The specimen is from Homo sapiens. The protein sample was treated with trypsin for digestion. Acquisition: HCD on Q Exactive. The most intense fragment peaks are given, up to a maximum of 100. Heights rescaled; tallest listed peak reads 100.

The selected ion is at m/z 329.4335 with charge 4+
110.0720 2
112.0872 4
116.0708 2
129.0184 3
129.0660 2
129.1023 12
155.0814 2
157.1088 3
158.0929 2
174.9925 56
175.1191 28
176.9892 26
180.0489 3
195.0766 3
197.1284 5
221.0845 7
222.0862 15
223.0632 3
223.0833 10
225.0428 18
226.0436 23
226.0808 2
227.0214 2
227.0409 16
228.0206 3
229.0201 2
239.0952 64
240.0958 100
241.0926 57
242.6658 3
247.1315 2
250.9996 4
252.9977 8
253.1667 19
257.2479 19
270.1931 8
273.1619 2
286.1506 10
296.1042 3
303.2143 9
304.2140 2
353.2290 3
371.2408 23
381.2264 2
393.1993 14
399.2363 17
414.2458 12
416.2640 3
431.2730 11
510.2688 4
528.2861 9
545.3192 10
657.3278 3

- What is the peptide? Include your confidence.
  LREIEENQKR, 99%

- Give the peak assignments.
  - y1, 175.1191
- a3, 371.2408
- b2-17, 253.1667
- b3, 399.2363
- y6-18^2, 393.1993
- y3-17, 414.2458
- y3, 431.2730
- y4, 545.3192
- y2, 303.2143
- y4-17, 528.2861
- b2, 270.1931
- immonium R-17, 112.0872
- y5-17, 657.3278
- y1-18, 157.1088
- b3-18, 381.2264
- y1-17, 158.0929
- y4^2, 273.1619

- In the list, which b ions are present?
  b2 and b3.

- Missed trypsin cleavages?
  Missed after R2 and K9; count 2.

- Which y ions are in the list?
  y1, y2, y3 and y4.

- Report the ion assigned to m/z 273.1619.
  The peak at m/z 273.1619 is y4^2: the last 4 residues (NQKR), charge 2+.